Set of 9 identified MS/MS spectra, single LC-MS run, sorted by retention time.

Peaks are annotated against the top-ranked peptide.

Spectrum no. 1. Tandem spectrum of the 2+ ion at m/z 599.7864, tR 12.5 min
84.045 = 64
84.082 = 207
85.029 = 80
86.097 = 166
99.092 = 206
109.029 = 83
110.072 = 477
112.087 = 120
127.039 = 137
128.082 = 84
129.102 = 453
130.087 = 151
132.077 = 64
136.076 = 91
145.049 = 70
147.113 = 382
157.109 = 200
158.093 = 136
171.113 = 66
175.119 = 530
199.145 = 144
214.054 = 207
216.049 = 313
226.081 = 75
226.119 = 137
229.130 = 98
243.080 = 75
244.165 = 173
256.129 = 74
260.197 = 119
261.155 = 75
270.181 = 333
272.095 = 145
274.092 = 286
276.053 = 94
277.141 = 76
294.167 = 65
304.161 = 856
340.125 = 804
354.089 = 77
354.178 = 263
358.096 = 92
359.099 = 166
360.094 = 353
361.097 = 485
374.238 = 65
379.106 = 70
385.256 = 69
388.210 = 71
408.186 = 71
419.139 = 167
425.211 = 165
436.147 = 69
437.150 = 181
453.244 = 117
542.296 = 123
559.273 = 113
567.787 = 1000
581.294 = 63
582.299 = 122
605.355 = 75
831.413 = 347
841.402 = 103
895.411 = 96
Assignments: 175.12 is y1; 304.16 is y2; 294.17 is b2; 895.41 is b7; 157.11 is y1-H2O; 158.09 is y1-NH3; 841.40 is y7-CH4SO; 277.14 is b2-NH3; 831.41 is b7-CH4SO; 567.79 is parent-CH4SO 2+; 84.05 is E-H2O immonium; 86.10 is L/I immonium; 110.07 is H immonium; 112.09 is R-NH3 immonium
Proposed peptide: RHPEIM[Oxidation]DER (90%)
Share of listed intensity explained: 34% | Cleavages seen: 3 of 8 | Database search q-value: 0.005 | Order taken from the database: R1-H2, P3-D7

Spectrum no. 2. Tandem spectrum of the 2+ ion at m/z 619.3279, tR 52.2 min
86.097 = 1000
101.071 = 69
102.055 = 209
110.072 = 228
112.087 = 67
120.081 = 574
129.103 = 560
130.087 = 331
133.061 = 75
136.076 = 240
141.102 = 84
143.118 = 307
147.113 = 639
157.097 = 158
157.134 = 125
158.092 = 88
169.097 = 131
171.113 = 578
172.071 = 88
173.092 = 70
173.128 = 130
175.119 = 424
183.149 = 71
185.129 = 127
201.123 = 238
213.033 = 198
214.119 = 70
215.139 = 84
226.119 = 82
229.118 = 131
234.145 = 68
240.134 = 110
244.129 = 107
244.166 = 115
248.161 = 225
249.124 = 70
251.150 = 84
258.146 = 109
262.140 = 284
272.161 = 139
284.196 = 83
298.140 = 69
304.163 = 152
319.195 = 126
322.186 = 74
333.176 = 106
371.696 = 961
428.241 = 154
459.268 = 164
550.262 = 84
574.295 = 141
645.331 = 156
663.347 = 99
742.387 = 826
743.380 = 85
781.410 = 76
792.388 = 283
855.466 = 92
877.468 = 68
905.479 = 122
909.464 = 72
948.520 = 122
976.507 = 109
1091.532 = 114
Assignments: 147.11 is y1; 262.14 is y2; 333.18 is y3; 550.26 is b4; 663.35 is b5; 792.39 is b6; 905.48 is b7; 976.51 is b8; 1091.53 is b9; 129.10 is y1-H2O; 130.09 is y1-NH3; 244.13 is y2-H2O; 645.33 is b5-H2O; 948.52 is a8; 86.10 is L/I immonium; 102.06 is E immonium; 112.09 is R-NH3 immonium; 136.08 is Y immonium
Proposed peptide: RYTEIELADK (99%)
Share of listed intensity explained: 36% | Cleavages seen: 6 of 9 | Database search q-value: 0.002 | Order taken from the database: R1-E4
Probable second peptide in the scan: VGGNGADYALATK, 2+, precursor 618.82. Ions: 157.10 is b2; 214.12 is b3; 248.16 is y2; 319.20 is y3; 781.41 is y7; 909.46 is y9

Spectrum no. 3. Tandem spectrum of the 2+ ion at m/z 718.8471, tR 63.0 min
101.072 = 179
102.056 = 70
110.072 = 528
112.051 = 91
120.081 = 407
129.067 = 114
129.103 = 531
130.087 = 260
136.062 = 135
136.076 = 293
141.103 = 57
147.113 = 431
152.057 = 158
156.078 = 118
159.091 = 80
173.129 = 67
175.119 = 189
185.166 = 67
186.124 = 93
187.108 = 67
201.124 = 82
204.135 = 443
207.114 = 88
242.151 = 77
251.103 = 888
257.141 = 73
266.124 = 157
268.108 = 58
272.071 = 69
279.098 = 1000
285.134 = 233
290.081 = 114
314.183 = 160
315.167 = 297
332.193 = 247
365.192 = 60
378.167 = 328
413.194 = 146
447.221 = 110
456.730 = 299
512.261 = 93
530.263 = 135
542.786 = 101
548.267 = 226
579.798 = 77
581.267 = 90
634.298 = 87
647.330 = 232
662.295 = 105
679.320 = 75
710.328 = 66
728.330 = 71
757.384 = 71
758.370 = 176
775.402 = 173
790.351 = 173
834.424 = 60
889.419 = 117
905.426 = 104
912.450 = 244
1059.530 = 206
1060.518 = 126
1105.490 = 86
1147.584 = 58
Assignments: 147.11 is y1; 204.14 is y2; 332.19 is y3; 447.22 is y4; 548.27 is y5; 647.33 is y6; 775.40 is y7; 912.45 is y8; 456.73 is y8 2+; 1059.53 is y9; 530.26 is y9 2+; 579.80 is y10 2+; 279.10 is b2; 378.17 is b3; 662.30 is b5; 790.35 is b6; 889.42 is b7; 1105.49 is b9; 129.10 is y1-H2O; 130.09 is y1-NH3; 186.12 is y2-H2O; 187.11 is y2-NH3; 314.18 is y3-H2O; 315.17 is y3-NH3; 757.38 is y7-H2O; 758.37 is y7-NH3; 251.10 is a2; 634.30 is a5; 710.33 is parent-NH3 2+; 173.13 is internal VT-CO; 201.12 is internal VT; 257.14 is internal FH-CO; 266.12 is internal HQ; 285.13 is internal FH; 365.19 is internal HQV; 413.19 is internal FHQ; 512.26 is internal VFHQ; 101.07 is Q immonium; 110.07 is H immonium; 120.08 is F immonium; 136.08 is Y immonium
Proposed peptide: DYVFHQVTDQGK (99%)
Share of listed intensity explained: 82% | Cleavages seen: 10 of 11 | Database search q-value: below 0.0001 | Order taken from the database: D1-Y2

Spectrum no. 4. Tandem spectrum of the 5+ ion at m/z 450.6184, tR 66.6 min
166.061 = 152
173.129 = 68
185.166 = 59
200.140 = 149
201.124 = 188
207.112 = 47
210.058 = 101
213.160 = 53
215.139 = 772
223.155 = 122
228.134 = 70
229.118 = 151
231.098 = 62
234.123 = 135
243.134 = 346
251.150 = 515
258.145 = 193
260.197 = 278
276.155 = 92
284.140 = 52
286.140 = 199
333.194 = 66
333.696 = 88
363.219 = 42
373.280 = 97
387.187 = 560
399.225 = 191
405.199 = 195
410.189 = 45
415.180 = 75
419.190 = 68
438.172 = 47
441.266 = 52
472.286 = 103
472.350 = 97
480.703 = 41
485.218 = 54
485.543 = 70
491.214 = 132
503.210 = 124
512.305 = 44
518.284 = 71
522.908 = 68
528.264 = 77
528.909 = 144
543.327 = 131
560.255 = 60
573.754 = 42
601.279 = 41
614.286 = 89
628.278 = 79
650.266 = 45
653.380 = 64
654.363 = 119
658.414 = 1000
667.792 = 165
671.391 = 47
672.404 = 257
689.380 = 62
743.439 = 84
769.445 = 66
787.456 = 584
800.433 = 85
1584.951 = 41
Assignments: 276.16 is y2; 405.20 is y3; 518.28 is y4; 251.15 is b2; 628.28 is b12 2+; 419.19 is b12 3+; 528.91 is b15 3+; 258.15 is y2-H2O; 387.19 is y3-H2O; 223.16 is a2; 438.17 is internal HNDA
Proposed peptide: LHSTAGNHNDAHLTDFIEEK (90%)
Share of listed intensity explained: 22% | Cleavages seen: 6 of 19 | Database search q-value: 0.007 | Order taken from the database: L1-H2, S3-H12, L13-D15, E19-K20

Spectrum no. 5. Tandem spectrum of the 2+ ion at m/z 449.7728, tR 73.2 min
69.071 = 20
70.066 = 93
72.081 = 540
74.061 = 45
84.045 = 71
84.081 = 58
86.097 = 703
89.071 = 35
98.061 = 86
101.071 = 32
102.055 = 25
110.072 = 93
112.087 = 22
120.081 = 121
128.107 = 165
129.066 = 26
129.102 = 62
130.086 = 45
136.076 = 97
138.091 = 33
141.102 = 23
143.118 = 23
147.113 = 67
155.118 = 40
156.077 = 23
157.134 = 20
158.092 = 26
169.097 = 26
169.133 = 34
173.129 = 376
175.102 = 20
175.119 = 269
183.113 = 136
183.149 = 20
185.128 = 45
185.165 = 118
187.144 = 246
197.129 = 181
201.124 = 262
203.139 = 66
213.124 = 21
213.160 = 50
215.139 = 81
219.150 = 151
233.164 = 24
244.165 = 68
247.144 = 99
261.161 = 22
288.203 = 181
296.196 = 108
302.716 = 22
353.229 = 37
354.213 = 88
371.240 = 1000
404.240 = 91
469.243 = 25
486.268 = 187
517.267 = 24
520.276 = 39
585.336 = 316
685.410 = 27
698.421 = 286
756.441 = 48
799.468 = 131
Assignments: 175.12 is y1; 371.24 is y3; 486.27 is y4; 585.34 is y5; 698.42 is y6; 799.47 is y7; 201.12 is b2; 158.09 is y1-NH3; 353.23 is y3-H2O; 354.21 is y3-NH3; 469.24 is y4-NH3; 183.11 is b2-H2O; 296.20 is b3-H2O; 173.13 is a2; 169.13 is internal PV-CO; 185.17 is internal IV-CO; 187.14 is internal TI-CO; 197.13 is internal PV; 213.16 is internal IV; 215.14 is internal TI; 70.07 is P immonium; 72.08 is V immonium; 74.06 is T immonium; 86.10 is L/I immonium; 112.09 is R-NH3 immonium
Proposed peptide: VTIVDPVR (99%)
Share of listed intensity explained: 71% | Cleavages seen: 6 of 7 | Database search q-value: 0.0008 | Order taken from the database: P6-V7

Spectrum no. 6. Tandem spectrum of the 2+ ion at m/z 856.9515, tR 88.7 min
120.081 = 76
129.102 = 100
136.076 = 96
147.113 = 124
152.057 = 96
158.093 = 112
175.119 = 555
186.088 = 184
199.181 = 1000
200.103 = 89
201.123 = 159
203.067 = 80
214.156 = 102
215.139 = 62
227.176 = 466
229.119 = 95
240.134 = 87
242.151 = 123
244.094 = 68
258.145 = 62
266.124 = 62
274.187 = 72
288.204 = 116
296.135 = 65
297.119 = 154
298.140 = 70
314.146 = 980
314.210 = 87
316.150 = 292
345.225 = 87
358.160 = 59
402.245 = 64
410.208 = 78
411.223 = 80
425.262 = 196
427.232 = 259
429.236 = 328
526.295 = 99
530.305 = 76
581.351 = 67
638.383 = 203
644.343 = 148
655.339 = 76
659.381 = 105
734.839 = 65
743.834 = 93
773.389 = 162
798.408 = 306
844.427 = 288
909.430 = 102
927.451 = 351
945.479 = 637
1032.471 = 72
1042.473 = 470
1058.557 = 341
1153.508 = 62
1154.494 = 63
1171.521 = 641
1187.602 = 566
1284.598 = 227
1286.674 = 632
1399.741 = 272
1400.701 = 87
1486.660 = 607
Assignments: 175.12 is y1; 274.19 is y2; 402.25 is y3; 530.31 is y5; 644.34 is y6; 773.39 is y7; 844.43 is y8; 945.48 is y9; 1058.56 is y10; 1187.60 is y11; 1286.67 is y12; 1399.74 is y13; 186.09 is b2; 314.15 is b3; 427.23 is b4; 526.30 is b5; 655.34 is b6; 927.45 is y9-H2O; 296.14 is b3-H2O; 297.12 is b3-NH3; 410.21 is b4-NH3; 158.09 is a2; 200.10 is internal AQ; 201.12 is internal VE-CO; 214.16 is internal QI-CO; 215.14 is internal IT; 229.12 is internal VE; 242.15 is internal QI; 244.09 is internal EN
Proposed peptide: NAQIVEITAENGAQVR (99%)
Share of listed intensity explained: 51% | Cleavages seen: 13 of 15 | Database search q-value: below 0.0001 | Order taken from the database: N1-A2, G12-A13

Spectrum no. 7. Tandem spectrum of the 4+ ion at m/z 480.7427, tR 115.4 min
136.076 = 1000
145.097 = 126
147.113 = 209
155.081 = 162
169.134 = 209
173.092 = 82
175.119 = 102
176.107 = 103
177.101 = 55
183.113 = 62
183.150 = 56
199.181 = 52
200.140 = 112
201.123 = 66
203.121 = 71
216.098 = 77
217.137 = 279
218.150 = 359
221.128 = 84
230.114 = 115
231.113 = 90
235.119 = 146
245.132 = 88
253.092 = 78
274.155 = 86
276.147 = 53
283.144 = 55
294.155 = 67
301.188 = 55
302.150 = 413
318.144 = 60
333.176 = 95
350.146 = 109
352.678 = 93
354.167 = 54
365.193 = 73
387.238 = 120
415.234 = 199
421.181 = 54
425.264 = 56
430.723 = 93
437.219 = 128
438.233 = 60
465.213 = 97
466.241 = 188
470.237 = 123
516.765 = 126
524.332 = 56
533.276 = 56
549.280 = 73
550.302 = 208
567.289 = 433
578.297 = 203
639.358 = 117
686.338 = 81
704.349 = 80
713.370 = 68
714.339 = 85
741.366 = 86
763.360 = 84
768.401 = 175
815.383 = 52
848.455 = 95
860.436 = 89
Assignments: 147.11 is y1; 218.15 is y2; 333.18 is y3; 470.24 is y4; 567.29 is y5; 704.35 is y6; 352.68 is y6 2+; 860.44 is y8; 430.72 is y8 2+; 466.24 is y9 2+; 516.77 is y10 2+; 318.14 is b3; 465.21 is b4; 578.30 is b5; 741.37 is b6; 200.14 is y2-H2O; 201.12 is y2-NH3; 549.28 is y5-H2O; 686.34 is y6-H2O; 437.22 is a4; 550.30 is a5; 713.37 is a6; 145.10 is internal TA-CO; 155.08 is internal PG; 173.09 is internal TA; 230.11 is internal TAG; 235.12 is internal HP; 253.09 is internal HD; 294.16 is internal GVH; 302.15 is internal PGF; 350.15 is internal PHD; 365.19 is internal AGVH; 415.23 is internal PGFL; 421.18 is internal PHDA; 136.08 is Y immonium
Proposed peptide: YPGFLYFTAGVHPHDAK (99%)
Share of listed intensity explained: 69% | Cleavages seen: 13 of 16 | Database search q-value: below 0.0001 | Order taken from the database: Y1-G3, G10-V11
Probable second peptide in the scan: IMVTNIEDVIHR, 3+, precursor 480.60. Ions: 175.12 is y1; 245.13 is b2; 425.26 is y3; 524.33 is y4; 639.36 is y5; 768.40 is y6

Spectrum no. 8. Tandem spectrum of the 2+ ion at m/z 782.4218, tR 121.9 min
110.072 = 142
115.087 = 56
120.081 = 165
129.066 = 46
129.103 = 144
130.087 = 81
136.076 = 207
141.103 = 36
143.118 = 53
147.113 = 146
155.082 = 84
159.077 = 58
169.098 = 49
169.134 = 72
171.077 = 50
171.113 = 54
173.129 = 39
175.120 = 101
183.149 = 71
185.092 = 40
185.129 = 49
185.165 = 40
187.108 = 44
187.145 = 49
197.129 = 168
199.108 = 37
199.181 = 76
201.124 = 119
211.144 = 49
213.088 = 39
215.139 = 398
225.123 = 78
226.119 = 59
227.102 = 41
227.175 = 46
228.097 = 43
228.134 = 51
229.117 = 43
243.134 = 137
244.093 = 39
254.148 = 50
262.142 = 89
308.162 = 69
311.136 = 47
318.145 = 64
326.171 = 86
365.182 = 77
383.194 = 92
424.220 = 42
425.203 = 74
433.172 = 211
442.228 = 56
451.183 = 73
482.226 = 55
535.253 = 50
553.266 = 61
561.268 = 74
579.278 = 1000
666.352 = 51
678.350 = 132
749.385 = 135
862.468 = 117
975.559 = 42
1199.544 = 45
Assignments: 147.11 is y1; 262.14 is y2; 425.20 is y3; 482.23 is y4; 579.28 is y5; 678.35 is y6; 749.39 is y7; 862.47 is y8; 975.56 is y9; 243.13 is b2; 129.10 is y1-H2O; 130.09 is y1-NH3; 561.27 is y5-H2O; 225.12 is b2-H2O; 326.17 is b3-H2O; 383.19 is b4-H2O; 215.14 is a2; 143.12 is internal AV-CO; 155.08 is internal PG; 159.08 is internal TG; 169.13 is internal VP-CO; 171.11 is internal AV; 185.13 is internal IA; 197.13 is internal VP; 199.18 is internal LI-CO; 227.18 is internal LI; 254.15 is internal VPG; 318.15 is internal PGY; 433.17 is internal PGYD; 136.08 is Y immonium
Proposed peptide: ELTGSTLIAVPGYDK (99%)
Share of listed intensity explained: 67% | Cleavages seen: 10 of 14 | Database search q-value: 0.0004 | Order taken from the database: E1-L2, T3-T6

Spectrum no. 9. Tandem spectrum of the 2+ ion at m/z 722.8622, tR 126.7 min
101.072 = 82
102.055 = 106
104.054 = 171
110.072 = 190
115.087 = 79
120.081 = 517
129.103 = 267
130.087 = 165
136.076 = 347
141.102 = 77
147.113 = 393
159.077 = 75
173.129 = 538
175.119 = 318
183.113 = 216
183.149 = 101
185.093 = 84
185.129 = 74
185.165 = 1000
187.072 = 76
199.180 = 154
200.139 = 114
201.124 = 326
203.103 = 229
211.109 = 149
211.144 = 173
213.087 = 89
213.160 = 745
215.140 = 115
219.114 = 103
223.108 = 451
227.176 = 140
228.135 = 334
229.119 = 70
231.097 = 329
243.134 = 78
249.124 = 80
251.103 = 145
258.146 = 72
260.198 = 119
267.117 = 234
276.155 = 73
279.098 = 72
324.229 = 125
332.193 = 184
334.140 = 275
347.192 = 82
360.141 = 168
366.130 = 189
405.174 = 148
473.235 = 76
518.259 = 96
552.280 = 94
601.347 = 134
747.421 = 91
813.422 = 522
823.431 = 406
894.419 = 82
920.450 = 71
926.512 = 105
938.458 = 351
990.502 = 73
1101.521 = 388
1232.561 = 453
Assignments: 175.12 is y1; 552.28 is y4; 823.43 is y7; 938.46 is y8; 1101.52 is y9; 1232.56 is y10; 213.16 is b2; 920.45 is y8-H2O; 185.17 is a2; 102.06 is E immonium; 104.05 is M immonium; 120.08 is F immonium; 136.08 is Y immonium
Proposed peptide: VIMYDTGLFTER (99%)
Share of listed intensity explained: 37% | Cleavages seen: 6 of 11 | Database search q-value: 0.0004 | Order taken from the database: V1-I2, T6-L8, F9-E11

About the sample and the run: Species listed for the study: Caenorhabditis elegans and Homo sapiens. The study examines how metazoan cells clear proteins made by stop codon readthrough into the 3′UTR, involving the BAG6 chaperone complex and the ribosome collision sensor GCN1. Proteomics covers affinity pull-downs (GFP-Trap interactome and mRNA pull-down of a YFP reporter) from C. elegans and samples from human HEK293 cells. The digestion used trypsin. The peptide ions were fragmented by HCD; the mass spectrometer was Q Exactive HF.